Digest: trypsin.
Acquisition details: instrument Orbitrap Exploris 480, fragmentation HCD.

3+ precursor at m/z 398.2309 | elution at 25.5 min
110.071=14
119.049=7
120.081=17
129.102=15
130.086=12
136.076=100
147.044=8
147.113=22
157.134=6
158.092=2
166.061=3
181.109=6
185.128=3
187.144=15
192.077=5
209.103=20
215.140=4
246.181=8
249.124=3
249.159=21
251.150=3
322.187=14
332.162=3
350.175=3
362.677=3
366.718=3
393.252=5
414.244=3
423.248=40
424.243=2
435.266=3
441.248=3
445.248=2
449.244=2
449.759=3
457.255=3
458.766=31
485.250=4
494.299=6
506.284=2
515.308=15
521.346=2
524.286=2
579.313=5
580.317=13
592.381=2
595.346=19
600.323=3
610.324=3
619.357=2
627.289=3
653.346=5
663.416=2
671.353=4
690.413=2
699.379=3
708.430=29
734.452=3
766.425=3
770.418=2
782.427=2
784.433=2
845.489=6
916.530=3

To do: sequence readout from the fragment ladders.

In neutral form, the 3+ precursor at m/z 398.2309 has a mass of 1191.671 Da.

In the y series, reading runs from the C-terminus and begins at water plus a proton (19.018):
y1 147.113: +128.095 = K
y2 246.181: +99.068 = V
y3 393.252: +147.071 = F
y4 494.299: +101.047 = T
y5 595.346: +101.047 = T
y6 708.430: +113.084 = L/I
y7 845.489: +137.059 = H
y8 916.530: +71.041 = A
Last y ion to whole peptide (MH+): 276.15 = a gap that may be L/I + Y (this step gives no order)

b ladder (N-terminus first), start = proton (1.007):
b? 485.250: +484.243 = a gap, not read here
b? 699.379: +214.129 = a gap that may be L/I + T (this step gives no order)

What the steps support is <276.15>AHLTTFVK; they leave the rest open. Read L as L or I.

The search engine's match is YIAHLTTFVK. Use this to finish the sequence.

276.15 Da is YI, whose residues add up to 276.147.
Its calculated mass is 1191.665 Da, and the precursor gives 1191.671.

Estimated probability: 99%
Explained peaks: immonium H 110.071, immonium F 120.081, y1-H2O+ 129.102, y1-NH3+ 130.086, immonium Y 136.076, y1+ 147.113, int IA-CO 157.134, int AH-CO 181.109, int IA 185.128, int LT-CO 187.144, int AH 209.103, int LT 215.140, y2+ 246.181, int TF 249.124, a2+ 249.159, int HL 251.150, int IAH 322.187, y3+ 393.252, y7-H2O++ 414.244, y7++ 423.248, y8-H2O++ 449.759, a4+ 457.255, y8++ 458.766, b4+ 485.250, y4+ 494.299, y9++ 515.308, y5+ 595.346, y6-H2O+ 690.413, b6+ 699.379, y6+ 708.430, b7-H2O+ 782.427, y7+ 845.489, y8+ 916.530